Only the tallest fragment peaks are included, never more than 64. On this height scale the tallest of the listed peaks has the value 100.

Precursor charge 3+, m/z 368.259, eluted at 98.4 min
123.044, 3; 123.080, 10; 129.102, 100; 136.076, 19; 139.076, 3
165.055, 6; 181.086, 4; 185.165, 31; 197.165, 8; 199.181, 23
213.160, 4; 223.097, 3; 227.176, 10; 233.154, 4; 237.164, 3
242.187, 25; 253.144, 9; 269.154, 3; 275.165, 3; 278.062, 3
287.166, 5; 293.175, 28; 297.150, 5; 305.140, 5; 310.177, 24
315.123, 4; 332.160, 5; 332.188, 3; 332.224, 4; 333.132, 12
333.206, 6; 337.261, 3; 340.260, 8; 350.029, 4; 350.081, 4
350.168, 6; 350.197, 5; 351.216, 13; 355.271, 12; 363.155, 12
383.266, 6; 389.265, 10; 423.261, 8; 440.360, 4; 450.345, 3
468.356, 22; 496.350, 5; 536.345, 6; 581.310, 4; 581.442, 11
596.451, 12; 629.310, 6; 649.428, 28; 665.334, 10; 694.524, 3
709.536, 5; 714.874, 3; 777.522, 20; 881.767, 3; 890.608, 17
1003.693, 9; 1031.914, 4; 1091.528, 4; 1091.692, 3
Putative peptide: VILKLLLKY
Confidence: 0.99
Elemental formula: C56H99N11O11; Monoisotopic mass: 1101.7526 Da; Explained intensity: 34%; Bond coverage: 7 of 8; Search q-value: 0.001; Protein match: E3 ubiquitin-protein ligase RNF213 (RNF213, Q63HN8); Position in protein: 4133-4141; Neutral mass: 1101.755 Da
Fragment assignments:
  136.076 imm Y
  185.165 a2+
  213.160 b2+
  310.177 y2+
  340.260 internal-LLL
  355.271 internal-ILK
  389.265 y6++
  423.261 y3+
  468.356 internal-ILKL
  536.345 y4+
  649.428 y5+
  777.522 y6+
  890.608 y7+
  1003.693 y8+

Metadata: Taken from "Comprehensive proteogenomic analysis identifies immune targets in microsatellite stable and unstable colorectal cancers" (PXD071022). The biological material was derived from Homo sapiens. Sample details: material: primary tumor tissue (colon); clinical group: colorectal adenocarcinoma; extract: HLA class I peptides (W6/32 immunoprecipitation). No protease was added before measurement. For these measurements the instrument was Orbitrap Ascend.